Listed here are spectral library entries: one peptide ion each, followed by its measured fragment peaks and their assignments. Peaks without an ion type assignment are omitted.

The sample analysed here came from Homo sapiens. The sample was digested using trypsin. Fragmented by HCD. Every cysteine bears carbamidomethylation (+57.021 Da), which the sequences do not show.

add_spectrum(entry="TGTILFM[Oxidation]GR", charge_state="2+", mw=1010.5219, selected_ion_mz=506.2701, Mz=[120.081, 131.082, 159.077, 175.119, 187.144, 197.129, 215.139, 232.144, 242.114, 260.125, 315.180, 355.198, 379.176, 446.743, 462.247, 526.245, 575.332, 639.330, 688.415, 752.414, 789.465, 853.460, 910.476], height=[13, 11, 23, 10, 25, 7, 8, 4, 21, 35, 5, 13, 14, 8, 34, 60, 62, 100, 27, 25, 15, 11, 5], assignment=["imm. F", "a2", "b2", "y1", "internal TI-28", "internal TI-18", "internal TI", "y2", "b3-18", "b3", "y3-64", "b4-18", "y3", "y8-18^2", "y4-64", "y4", "y5-64", "y5", "y6-64", "y6", "y7-64", "y7", "y8"])
Reliability: near certain, 99%

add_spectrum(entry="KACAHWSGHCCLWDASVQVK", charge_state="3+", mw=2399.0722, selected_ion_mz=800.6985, Mz=[228.134, 246.180, 356.229, 357.211, 374.239, 473.306, 518.232, 560.339, 568.265, 598.247, 631.375, 678.261, 734.801, 746.402, 754.341, 827.841, 841.372, 885.357, 898.393, 920.875, 932.482, 955.384, 964.390, 1004.920, 1013.922, 1014.421, 1035.455, 1045.563, 1077.958, 1205.595, 1365.632], height=[19, 45, 31, 40, 37, 20, 31, 28, 44, 35, 53, 51, 48, 77, 29, 31, 20, 50, 26, 36, 100, 60, 44, 20, 19, 27, 37, 32, 22, 27, 24], assignment=["internal VQ", "y2", "y3-18", "y3-17", "y3", "y4", "b9^2", "y5", "b5", "b10^2", "y6", "b11^2", "b12^2", "y7", "b6", "b13^2", "b7", "b14^2", "b8", "b15^2", "y8", "b16-18^2", "b16^2", "b17-18^2", "b17^2", "b17^2 M+1", "b9", "y9", "b18^2", "y10", "y11"])
Reliability: near certain, 99%